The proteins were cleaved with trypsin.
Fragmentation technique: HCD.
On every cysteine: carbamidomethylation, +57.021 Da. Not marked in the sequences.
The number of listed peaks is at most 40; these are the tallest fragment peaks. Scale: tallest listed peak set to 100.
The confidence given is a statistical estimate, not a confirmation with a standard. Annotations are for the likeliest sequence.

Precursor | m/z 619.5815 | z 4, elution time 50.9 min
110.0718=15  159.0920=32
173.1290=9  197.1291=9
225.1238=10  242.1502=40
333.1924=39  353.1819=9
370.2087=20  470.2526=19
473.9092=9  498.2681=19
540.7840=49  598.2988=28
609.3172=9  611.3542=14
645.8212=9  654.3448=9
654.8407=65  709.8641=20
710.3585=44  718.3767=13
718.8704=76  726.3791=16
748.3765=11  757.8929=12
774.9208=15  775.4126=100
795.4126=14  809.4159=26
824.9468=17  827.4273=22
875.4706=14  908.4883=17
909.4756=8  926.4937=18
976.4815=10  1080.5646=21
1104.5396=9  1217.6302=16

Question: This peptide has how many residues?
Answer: Residue count: 21.

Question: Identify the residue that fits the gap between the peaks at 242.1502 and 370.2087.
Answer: The peaks are 128.0585 apart, matching glutamine (Q) with residue mass 128.0586.

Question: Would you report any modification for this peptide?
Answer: Yes, the following: deamidation on N13.

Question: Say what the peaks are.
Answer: 110.0718 imm. H, 159.0920 imm. W, 197.1291 internal PV, 242.1502 b3, 333.1924 y2, 353.1819 b4-NH3, 370.2087 b4, 470.2526 y3, 498.2681 b5, 540.7840 y8²⁺, 598.2988 y9²⁺, 611.3542 b6, 654.8407 y10²⁺, 709.8641 y11-H2O²⁺, 710.3585 y11-NH3²⁺, 718.8704 y11²⁺, 726.3791 b7, 775.4126 y12²⁺, 795.4126 y6, 809.4159 b8-H2O, 824.9468 y13²⁺, 827.4273 b8, 875.4706 y14²⁺, 908.4883 b9-H2O, 909.4756 b9-NH3, 926.4937 b9, 1080.5646 y8

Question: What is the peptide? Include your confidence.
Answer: {"AGLQQLDTVLQLN[+0.9840]ERPVEHWK": 0.99}